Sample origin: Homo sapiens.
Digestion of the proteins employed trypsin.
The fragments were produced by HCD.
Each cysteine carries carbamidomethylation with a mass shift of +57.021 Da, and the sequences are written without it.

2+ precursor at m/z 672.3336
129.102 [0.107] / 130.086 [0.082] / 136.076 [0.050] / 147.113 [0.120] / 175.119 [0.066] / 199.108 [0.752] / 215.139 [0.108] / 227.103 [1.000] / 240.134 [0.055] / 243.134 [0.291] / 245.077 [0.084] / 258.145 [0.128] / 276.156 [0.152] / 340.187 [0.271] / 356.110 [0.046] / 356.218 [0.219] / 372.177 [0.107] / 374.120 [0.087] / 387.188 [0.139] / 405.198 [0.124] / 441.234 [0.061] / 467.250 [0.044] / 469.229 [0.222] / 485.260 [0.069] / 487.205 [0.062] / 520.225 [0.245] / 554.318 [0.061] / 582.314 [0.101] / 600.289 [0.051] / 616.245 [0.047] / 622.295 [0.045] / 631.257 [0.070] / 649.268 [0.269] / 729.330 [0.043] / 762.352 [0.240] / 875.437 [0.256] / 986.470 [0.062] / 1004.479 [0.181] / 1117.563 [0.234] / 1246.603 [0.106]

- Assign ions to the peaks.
  y1-H2O at 129.10, y1-NH3 at 130.09, y1 at 147.11, a2 at 199.11, int Q[Deamidated]L-CO at 215.14, b2 at 227.10, int Q[Deamidated]L at 243.13, int ED at 245.08, y2-H2O at 258.15, y2 at 276.16, b3 at 340.19, int EDE-H2O at 356.11, int LEL at 356.22, int Q[Deamidated]LE at 372.18, int EDE at 374.12, y3-H2O at 387.19, y3 at 405.20, a4 at 441.23, b4 at 469.23, int Q[Deamidated]LEL at 485.26, int IEDE at 487.21, y4 at 520.23, a5 at 554.32, b5 at 582.31, y5-H2O at 631.26, y5 at 649.27, y6 at 762.35, y7 at 875.44, y8-H2O at 986.47, y8 at 1004.48, y9 at 1117.56, y10 at 1246.60

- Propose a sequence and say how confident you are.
  PQ[Deamidated]LELIEDEEK
Posterior probability: 0.99

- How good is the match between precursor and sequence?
  Referenced to the computed m/z of 672.3325, the error is +1.7 ppm.

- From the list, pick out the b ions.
  b2, b3, b4 and b5.

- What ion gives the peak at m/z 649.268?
  m/z 649.268: y5, the last 5 residues (EDEEK), charge 1+.

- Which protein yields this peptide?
  Microtubule-associated protein 1B (MAP1B, P46821), residues 856 to 866.